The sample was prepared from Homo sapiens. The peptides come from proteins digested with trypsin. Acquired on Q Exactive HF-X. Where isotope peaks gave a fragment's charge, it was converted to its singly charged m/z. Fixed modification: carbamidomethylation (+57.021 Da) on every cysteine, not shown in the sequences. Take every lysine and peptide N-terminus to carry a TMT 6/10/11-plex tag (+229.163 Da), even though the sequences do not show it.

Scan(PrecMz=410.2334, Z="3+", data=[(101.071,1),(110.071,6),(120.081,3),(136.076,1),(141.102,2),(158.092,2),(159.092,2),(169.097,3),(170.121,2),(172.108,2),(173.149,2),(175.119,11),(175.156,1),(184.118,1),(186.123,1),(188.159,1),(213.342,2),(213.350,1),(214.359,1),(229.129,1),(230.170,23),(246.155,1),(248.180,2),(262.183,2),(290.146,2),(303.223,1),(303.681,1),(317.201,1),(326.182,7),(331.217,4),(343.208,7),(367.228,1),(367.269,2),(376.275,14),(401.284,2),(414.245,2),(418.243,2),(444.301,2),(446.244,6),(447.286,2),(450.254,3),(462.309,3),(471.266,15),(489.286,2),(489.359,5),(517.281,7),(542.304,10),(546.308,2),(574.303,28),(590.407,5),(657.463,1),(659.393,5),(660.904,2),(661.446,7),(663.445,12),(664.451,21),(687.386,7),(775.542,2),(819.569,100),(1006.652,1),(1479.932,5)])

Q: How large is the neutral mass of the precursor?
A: Subtract 1.00728 from the m/z and multiply the result by 3: 1227.678 Da.

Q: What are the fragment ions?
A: [(175.119, "y1"), (246.155, "y2"), (343.208, "y3"), (172.108, "y3^2"), (414.245, "y4"), (471.266, "y5"), (542.304, "y6"), (317.201, "b1"), (446.244, "b2"), (517.281, "b3"), (574.303, "b4"), (687.386, "b5"), (158.092, "y1-NH3"), (229.129, "y2-NH3"), (326.182, "y3-NH3"), (489.286, "a3"), (546.308, "a4"), (659.393, "a5"), (230.170, "intact tag")]

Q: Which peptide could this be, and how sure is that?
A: SEAGLAGAPAR
Confidence in the match: very high

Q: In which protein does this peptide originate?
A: AP-3 complex subunit sigma-1 (AP3S1, Q92572), residues 150 to 160.

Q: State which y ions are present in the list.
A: y1, y2, y3, y4, y5 and y6.

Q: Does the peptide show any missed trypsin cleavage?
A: The peptide contains none.